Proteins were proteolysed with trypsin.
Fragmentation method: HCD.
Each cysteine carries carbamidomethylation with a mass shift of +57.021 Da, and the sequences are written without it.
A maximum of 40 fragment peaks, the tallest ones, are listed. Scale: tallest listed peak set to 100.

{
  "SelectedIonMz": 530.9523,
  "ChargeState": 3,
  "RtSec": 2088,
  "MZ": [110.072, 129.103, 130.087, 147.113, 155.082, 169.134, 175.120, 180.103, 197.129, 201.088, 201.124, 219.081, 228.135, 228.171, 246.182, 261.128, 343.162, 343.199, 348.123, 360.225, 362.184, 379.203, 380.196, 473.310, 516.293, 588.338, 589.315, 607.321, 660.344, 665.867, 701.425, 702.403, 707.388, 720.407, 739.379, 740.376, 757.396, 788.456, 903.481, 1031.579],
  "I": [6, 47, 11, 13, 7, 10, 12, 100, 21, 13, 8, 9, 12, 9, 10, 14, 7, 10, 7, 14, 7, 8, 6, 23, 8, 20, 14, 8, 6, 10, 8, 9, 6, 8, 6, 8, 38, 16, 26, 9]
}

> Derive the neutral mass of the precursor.
1589.835 Da, calculated as (m/z − 1.00728) × 3.

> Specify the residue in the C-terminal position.
K, that is, lysine.

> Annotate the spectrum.
y1 = 147.113, y2 = 246.182, y3 = 360.225, y4 = 473.310, y5 = 588.338, y6 = 701.425, y7 = 788.456, y8 = 903.481, y9 = 1031.579, y9^2 = 516.293, y12^2 = 665.867, y13^2 = 739.379, b2 = 261.128, y1-H2O = 129.103, y1-NH3 = 130.087, y2-H2O = 228.171, y3-NH3 = 343.199, y13-CH4SO^2 = 707.388, b2-CH4SO = 197.129, int DIN = 343.162, int M[+15.9949]AE = 348.123

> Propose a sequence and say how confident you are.
LM[+15.9949]AEVKDSLDINVK
Confidence in the match: 0.99
Not ruled out: n/a

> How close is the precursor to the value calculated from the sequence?
The expected m/z is 530.9518, making the error +1.0 ppm.

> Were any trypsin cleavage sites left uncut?
The count is 1, after K6.

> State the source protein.
Endophilin-A3 (SH3GL3, Q99963), residues 123 to 136.